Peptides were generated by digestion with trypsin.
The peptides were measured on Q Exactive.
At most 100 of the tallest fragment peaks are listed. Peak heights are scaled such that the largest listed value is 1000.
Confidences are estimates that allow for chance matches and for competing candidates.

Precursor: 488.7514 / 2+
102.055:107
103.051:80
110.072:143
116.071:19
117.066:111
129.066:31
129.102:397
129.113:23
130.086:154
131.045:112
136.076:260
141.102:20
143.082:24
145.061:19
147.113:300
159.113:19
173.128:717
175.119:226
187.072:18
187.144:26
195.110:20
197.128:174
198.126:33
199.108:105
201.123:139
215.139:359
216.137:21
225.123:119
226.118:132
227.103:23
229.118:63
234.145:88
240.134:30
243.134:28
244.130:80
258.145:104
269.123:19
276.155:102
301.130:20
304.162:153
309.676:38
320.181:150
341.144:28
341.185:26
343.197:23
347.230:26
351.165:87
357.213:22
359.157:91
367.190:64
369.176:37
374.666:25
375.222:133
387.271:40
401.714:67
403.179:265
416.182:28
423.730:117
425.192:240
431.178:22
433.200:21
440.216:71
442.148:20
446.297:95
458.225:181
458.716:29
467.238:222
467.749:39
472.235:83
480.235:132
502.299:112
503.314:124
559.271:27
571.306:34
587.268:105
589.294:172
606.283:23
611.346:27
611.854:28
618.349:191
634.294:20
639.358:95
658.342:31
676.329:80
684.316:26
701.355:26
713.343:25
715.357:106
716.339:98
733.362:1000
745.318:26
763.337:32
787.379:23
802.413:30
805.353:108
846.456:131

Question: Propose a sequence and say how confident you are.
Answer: [Carbamyl]-SLDDKVEK
Estimated probability: 0.85
Not ruled out: something unlisted (confidence 0.15)

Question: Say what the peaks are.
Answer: 102.055 E immonium | 103.051 a1 | 129.102 y1-H2O | 130.086 y1-NH3 | 131.045 b1 | 147.113 y1 | 216.137 a2 | 226.118 b2-H2O | 244.130 b2 | 258.145 y2-H2O | 276.155 y2 | 309.676 y5²⁺ | 341.144 b3-H2O | 343.197 int. DKV | 357.213 y3-H2O | 359.157 b3 | 367.190 y6²⁺ | 375.222 y3 | 423.730 y7²⁺ | 458.225 int. DDKV | 480.235 prec-NH3²⁺ | 503.314 y4 | 618.349 y5 | 684.316 b6-NH3 | 701.355 b6 | 715.357 y6-H2O | 716.339 y6-NH3 | 733.362 y6 | 846.456 y7

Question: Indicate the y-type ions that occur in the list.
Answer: y1, y2, y3, y4, y5, y6 and y7.

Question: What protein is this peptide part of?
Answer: Sucrose synthase (SHCRBa_119_B13_R_140, A0A059Q181, Saccharum hybrid), residues 55 to 62.